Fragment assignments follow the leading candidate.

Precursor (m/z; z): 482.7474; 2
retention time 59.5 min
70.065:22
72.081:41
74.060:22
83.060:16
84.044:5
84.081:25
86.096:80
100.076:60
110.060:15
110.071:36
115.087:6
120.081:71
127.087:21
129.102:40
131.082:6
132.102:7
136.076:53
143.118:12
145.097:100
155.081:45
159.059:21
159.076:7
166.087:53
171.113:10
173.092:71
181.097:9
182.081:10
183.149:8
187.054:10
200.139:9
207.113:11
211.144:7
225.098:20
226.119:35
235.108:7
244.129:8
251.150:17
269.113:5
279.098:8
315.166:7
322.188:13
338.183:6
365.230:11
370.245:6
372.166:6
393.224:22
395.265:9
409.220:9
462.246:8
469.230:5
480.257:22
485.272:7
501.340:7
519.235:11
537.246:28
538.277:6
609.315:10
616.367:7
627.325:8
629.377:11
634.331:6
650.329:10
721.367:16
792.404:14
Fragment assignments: 166.087 is y1; 537.246 is y4; 650.329 is y5; 721.367 is y6; 792.404 is y7; 173.092 is b2; 244.129 is b3; 315.166 is b4; 519.235 is y4-H2O; 155.081 is b2-H2O; 226.119 is b3-H2O; 634.331 is b7-H2O; 145.097 is a2; 207.113 is int(SF-CO); 225.098 is int(HS); 235.108 is int(SF); 251.150 is int(IH); 322.188 is int(AIH); 338.183 is int(IHS); 372.166 is int(HSF); 393.224 is int(AAIH); 409.220 is int(AIHS); 74.060 is immonium T; 86.096 is immonium L/I; 110.071 is immonium H; 120.081 is immonium F
Possible sequences:
* ATAAIHSFF, very high
Modifications: none
Theoretical neutral mass: 963.4814 Da
Precursor mass error: -1.2 ppm
Explained intensity: 57%
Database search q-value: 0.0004
Protein match: Asparaginyl-tRNA synthetase (NARS2, Q96I59)
Taxon: Homo sapiens
Neutral mass: 963.480 Da
Residues the ladder does not order: A1-T2, H6-F8

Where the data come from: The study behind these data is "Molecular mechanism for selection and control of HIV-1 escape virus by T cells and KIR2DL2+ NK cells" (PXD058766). Species listed for the study: Homo sapiens and Human immunodeficiency virus 1. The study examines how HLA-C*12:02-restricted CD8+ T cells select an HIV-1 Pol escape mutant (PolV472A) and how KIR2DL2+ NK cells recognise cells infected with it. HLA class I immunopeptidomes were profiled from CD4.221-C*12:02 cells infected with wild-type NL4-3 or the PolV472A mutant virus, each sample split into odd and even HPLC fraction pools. Data were acquired on peptides that had not been treated with a protease. Instrument of acquisition: Q Exactive HF.